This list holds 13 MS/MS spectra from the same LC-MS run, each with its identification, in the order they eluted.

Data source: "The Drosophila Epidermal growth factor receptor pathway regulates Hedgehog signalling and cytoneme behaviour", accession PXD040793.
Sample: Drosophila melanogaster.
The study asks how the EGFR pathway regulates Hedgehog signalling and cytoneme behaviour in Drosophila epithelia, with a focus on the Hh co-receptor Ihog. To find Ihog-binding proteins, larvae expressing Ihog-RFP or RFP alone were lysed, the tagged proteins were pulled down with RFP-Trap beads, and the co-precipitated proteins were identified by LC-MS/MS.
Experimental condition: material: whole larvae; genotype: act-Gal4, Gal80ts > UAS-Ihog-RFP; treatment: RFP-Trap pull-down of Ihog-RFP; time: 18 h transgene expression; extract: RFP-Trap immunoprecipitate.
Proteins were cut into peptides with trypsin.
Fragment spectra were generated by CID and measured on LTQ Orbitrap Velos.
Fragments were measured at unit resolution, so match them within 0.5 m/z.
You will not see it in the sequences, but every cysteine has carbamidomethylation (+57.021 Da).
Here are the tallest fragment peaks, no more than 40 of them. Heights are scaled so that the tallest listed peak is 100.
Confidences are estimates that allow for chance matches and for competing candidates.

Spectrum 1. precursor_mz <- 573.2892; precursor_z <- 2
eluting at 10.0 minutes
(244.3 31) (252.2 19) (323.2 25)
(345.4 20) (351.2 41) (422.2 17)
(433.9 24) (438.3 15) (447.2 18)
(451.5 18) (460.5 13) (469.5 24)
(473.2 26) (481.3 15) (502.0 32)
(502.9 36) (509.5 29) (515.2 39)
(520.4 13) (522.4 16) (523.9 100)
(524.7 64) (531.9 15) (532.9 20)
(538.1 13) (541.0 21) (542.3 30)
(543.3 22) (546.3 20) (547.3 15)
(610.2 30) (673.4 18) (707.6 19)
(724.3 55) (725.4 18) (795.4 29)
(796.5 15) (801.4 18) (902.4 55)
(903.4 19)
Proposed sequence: [Gln->pyro-Glu]-QPAAANHQTPK (secure)
Formula: C49H76N16O16; Mass error: +1.2 ppm; Share of listed intensity explained: 43%; Backbone bonds with an ion: 8 of 10
Fragment annotation: 244.3 [y2], 473.2 [y4], 610.2 [y5], 724.3 [y6], 795.4 [y7], 433.9 [y8++], 469.5 [y9++], 351.2 [b4], 422.2 [b5], 673.4 [b7], 801.4 [b8], 902.4 [b9], 252.2 [a3], 323.2 [a4], 725.4 [y6 13C], 796.5 [y7 13C], 903.4 [b9 13C]

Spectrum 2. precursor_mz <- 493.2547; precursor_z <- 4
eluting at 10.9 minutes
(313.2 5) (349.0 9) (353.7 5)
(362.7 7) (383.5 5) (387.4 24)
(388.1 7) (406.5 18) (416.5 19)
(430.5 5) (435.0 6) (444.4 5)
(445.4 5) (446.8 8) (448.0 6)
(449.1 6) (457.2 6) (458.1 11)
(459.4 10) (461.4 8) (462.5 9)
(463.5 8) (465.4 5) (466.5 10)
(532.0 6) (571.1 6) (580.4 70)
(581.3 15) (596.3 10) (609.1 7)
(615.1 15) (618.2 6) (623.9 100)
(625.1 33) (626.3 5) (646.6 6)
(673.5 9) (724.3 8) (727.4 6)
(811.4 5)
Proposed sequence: KPAAQEVSPTNGSSEPSKR (probable)
Formula: C81H136N26O31; Mass error: +1.6 ppm; Share of listed intensity explained: 50%; Backbone bonds with an ion: 4 of 18
Fragment annotation: 532.0 [y10++], 580.4 [y11++], 387.4 [y11+++], 623.9 [y12++], 416.5 [y12+++], 673.5 [y13++], 724.3 [b7], 811.4 [b8], 406.5 [b8++]

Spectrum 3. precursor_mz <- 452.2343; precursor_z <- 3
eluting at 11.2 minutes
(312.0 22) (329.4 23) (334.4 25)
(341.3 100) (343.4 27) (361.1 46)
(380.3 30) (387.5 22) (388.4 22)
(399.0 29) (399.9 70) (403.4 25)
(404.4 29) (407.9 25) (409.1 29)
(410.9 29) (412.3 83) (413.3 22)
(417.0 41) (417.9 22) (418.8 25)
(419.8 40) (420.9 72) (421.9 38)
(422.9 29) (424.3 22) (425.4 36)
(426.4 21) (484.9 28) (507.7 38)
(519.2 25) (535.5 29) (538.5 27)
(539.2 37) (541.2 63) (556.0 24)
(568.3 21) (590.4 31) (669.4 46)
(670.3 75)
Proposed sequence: QKAEVEEEAPPK (probable)
Formula: C58H95N15O22; Mass error: +2.6 ppm; Share of listed intensity explained: 30%; Backbone bonds with an ion: 4 of 11
Fragment annotation: 341.3 [y3], 412.3 [y4], 541.2 [y5], 670.3 [y6], 343.4 [b6++], 407.9 [b7++], 507.7 [b9++], 413.3 [y4 13C]

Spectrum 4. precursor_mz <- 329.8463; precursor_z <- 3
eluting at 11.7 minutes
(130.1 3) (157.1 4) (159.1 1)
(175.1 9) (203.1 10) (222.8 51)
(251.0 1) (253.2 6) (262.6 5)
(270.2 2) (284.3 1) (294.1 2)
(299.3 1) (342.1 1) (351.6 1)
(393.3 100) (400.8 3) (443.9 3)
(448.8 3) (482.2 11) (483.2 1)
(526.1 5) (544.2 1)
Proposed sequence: TTPEDLRR (probable)
Formula: C40H70N14O15; Mass error: +2.6 ppm; Share of listed intensity explained: 83%; Backbone bonds with an ion: 4 of 7
Fragment annotation: 175.1 [y1], 222.8 [y3++], 393.3 [y6++], 262.6 [y6+++], 443.9 [y7++], 203.1 [b2], 544.2 [b5], 157.1 [y1-H2O], 526.1 [b5-H2O]

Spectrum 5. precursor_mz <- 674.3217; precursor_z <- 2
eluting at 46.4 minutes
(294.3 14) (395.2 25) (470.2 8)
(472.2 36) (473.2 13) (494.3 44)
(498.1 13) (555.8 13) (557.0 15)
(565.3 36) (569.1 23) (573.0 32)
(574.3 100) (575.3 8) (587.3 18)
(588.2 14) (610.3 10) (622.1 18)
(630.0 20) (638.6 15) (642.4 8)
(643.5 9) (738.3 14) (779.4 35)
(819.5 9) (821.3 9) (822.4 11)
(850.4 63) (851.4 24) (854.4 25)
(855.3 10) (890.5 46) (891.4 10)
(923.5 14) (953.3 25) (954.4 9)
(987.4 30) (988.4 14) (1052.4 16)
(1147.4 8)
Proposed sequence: AECHADGLVTFK (secure)
Formula: C58H90N16O19S; Mass error: -0.0 ppm; Share of listed intensity explained: 59%; Backbone bonds with an ion: 7 of 11
Fragment annotation: 294.3 [y2], 395.2 [y3], 494.3 [y4], 779.4 [y7], 850.4 [y8], 987.4 [y9], 1147.4 [y10], 574.3 [y10++], 498.1 [b4], 569.1 [b5], 854.4 [b8], 953.3 [b9], 565.3 [y10-H2O++], 470.2 [a4], 851.4 [y8 13C], 855.3 [b8 13C], 954.4 [b9 13C], 988.4 [y9 13C]

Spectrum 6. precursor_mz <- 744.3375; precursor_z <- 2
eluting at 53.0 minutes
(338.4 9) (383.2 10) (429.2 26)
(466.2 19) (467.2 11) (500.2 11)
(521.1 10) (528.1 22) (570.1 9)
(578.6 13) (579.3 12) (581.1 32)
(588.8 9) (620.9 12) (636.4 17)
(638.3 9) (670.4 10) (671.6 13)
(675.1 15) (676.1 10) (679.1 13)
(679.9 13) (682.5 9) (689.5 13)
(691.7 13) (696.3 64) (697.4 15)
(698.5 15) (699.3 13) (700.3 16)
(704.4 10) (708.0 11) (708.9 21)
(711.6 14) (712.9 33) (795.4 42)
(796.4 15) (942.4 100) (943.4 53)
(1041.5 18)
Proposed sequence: ESDDVFVDDKYR (secure)
Formula: C64H94N16O25; Mass error: +1.9 ppm; Share of listed intensity explained: 56%; Backbone bonds with an ion: 8 of 11
Fragment annotation: 466.2 [y3], 581.1 [y4], 696.3 [y5], 795.4 [y6], 942.4 [y7], 1041.5 [y8], 636.4 [y10++], 679.9 [y11++], 429.2 [b4-H2O], 528.1 [b5-H2O], 697.4 [y5 13C], 796.4 [y6 13C], 943.4 [y7 13C]

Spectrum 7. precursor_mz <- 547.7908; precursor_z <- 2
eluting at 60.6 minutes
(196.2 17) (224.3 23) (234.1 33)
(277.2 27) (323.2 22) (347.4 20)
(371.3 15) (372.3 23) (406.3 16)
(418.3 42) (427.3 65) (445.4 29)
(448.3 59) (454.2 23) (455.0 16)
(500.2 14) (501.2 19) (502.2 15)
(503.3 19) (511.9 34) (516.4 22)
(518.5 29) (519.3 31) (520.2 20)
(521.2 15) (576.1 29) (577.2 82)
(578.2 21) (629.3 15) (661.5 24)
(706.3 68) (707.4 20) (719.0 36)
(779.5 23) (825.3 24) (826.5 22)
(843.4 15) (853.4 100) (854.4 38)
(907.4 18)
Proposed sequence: QLFEETISK (secure)
Formula: C49H79N11O17; Mass error: +1.4 ppm; Share of listed intensity explained: 53%; Backbone bonds with an ion: 6 of 8
Fragment annotation: 234.1 [y2], 347.4 [y3], 448.3 [y4], 577.2 [y5], 706.3 [y6], 853.4 [y7], 427.3 [y7++], 224.3 [b2-H2O], 371.3 [b3-H2O], 372.3 [b3-NH3], 500.2 [b4-H2O], 501.2 [b4-NH3], 629.3 [b5-H2O], 843.4 [b7-H2O], 578.2 [y5 13C], 707.4 [y6 13C], 854.4 [y7 13C]

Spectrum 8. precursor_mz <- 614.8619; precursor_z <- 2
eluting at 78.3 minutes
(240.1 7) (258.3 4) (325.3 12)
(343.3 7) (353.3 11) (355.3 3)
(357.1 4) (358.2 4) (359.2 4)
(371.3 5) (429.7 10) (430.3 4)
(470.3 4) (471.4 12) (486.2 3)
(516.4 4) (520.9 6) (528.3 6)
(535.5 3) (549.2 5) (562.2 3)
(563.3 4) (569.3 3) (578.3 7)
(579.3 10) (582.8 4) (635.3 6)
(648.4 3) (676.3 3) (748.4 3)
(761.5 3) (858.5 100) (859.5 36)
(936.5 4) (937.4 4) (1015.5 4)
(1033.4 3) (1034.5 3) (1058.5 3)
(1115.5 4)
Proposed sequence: IGSIPLVESSVK (secure)
Formula: C55H97N13O18; Mass error: +1.5 ppm; Share of listed intensity explained: 61%; Backbone bonds with an ion: 6 of 11
Fragment annotation: 549.2 [y5], 648.4 [y6], 761.5 [y7], 858.5 [y8], 429.7 [y8++], 1058.5 [y10], 258.3 [b3], 371.3 [b4], 240.1 [b3-H2O], 353.3 [b4-H2O], 563.3 [b6-H2O], 343.3 [a4], 859.5 [y8 13C]

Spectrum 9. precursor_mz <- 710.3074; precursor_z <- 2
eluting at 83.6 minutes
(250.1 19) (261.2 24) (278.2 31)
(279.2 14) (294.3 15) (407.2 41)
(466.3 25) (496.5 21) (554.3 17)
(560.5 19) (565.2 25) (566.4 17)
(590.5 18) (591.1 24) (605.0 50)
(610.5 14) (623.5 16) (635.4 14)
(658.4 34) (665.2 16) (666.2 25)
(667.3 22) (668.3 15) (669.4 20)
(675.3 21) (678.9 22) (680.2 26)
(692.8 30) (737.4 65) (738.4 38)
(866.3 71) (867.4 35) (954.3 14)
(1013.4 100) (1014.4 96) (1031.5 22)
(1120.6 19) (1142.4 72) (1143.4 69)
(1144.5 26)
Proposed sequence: NYEFEGDVGDFK (secure)
Formula: C64H86N14O23; Mass error: +0.9 ppm; Share of listed intensity explained: 52%; Backbone bonds with an ion: 8 of 11
Fragment annotation: 294.3 [y2], 466.3 [y4], 565.2 [y5], 680.2 [y6], 737.4 [y7], 866.3 [y8], 1013.4 [y9], 1142.4 [y10], 278.2 [b2], 407.2 [b3], 554.3 [b4], 954.3 [b8], 261.2 [b2-NH3], 665.2 [b5-H2O], 666.2 [b5-NH3], 250.1 [a2], 738.4 [y7 13C], 867.4 [y8 13C]

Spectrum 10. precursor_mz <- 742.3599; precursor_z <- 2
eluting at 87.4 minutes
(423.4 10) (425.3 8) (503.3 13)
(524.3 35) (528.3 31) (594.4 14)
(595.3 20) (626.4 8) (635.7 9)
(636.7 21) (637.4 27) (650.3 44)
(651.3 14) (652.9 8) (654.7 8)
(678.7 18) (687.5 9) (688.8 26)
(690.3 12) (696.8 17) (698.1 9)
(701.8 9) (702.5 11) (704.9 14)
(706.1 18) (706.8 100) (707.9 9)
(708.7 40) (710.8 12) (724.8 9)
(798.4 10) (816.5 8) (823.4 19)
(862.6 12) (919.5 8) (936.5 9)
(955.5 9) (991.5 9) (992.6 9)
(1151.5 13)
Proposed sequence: GSSTCELVFQDLK (probable)
Formula: C63H102N16O23S; Mass error: +1.9 ppm; Share of listed intensity explained: 15%; Backbone bonds with an ion: 5 of 12
Fragment annotation: 503.3 [y4], 650.3 [y5], 862.6 [y7], 991.5 [y8], 1151.5 [y9], 651.3 [y5 13C]

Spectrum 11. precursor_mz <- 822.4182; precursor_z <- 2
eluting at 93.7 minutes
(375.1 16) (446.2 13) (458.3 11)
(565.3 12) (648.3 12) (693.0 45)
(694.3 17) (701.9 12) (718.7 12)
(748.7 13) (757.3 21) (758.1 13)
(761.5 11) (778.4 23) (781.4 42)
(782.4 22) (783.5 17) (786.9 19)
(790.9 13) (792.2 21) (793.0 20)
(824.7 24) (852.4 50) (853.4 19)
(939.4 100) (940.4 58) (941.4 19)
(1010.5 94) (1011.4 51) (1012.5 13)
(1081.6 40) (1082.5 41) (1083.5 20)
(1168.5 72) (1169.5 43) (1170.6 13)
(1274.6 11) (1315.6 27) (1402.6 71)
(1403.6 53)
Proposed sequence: LQSFSAASASEFSALK (secure)
Formula: C73H114N18O25; Mass error: +1.0 ppm; Share of listed intensity explained: 68%; Backbone bonds with an ion: 10 of 15
Fragment annotation: 565.3 [y5], 694.3 [y6], 781.4 [y7], 852.4 [y8], 939.4 [y9], 1010.5 [y10], 1081.6 [y11], 1168.5 [y12], 1315.6 [y13], 1402.6 [y14], 701.9 [y14++], 792.2 [b8], 458.3 [b4-H2O], 782.4 [y7 13C], 853.4 [y8 13C], 940.4 [y9 13C], 1011.4 [y10 13C], 1169.5 [y12 13C], 1403.6 [y14 13C]

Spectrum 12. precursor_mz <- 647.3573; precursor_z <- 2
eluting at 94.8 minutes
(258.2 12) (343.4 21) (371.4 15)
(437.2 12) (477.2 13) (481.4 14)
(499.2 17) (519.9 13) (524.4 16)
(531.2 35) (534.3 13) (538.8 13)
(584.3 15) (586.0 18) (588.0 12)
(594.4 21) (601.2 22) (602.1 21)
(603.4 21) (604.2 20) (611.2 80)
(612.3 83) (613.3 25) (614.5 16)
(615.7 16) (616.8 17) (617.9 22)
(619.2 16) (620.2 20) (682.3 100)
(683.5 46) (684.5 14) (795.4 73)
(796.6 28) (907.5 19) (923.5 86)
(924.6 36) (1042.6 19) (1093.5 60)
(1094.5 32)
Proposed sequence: SLGLQLASFETK (secure)
Formula: C58H96N14O19; Mass error: +1.9 ppm; Share of listed intensity explained: 56%; Backbone bonds with an ion: 7 of 11
Fragment annotation: 524.4 [y4], 611.2 [y5], 682.3 [y6], 795.4 [y7], 923.5 [y8], 1093.5 [y10], 258.2 [b3], 499.2 [b5], 612.3 [b6], 613.3 [b6 13C], 796.6 [y7 13C], 924.6 [y8 13C], 1094.5 [y10 13C]

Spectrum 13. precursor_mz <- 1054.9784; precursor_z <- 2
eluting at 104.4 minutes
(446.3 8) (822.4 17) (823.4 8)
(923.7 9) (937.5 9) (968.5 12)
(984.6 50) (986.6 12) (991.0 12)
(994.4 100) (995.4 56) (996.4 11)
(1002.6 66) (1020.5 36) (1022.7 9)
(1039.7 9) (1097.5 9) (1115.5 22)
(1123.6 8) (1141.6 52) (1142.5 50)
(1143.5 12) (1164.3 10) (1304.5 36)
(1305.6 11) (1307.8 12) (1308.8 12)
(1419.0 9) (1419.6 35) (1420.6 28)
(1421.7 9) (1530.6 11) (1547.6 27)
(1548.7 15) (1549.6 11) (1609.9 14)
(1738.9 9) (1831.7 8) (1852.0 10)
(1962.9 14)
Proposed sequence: VVDTFQDYFGDCSESVIK (secure)
Formula: C93H137N21O33S; Mass error: +0.7 ppm; Share of listed intensity explained: 56%; Backbone bonds with an ion: 9 of 17
Fragment annotation: 446.3 [y4], 822.4 [y7], 937.5 [y8], 994.4 [y9], 1141.6 [y10], 1304.5 [y11], 1419.6 [y12], 1547.6 [y13], 968.5 [b8], 1115.5 [b9], 1962.9 [b17], 1123.6 [y10-H2O], 1530.6 [y13-NH3], 1097.5 [b9-H2O], 823.4 [y7 13C], 995.4 [y9 13C], 1305.6 [y11 13C], 1420.6 [y12 13C], 1548.7 [y13 13C]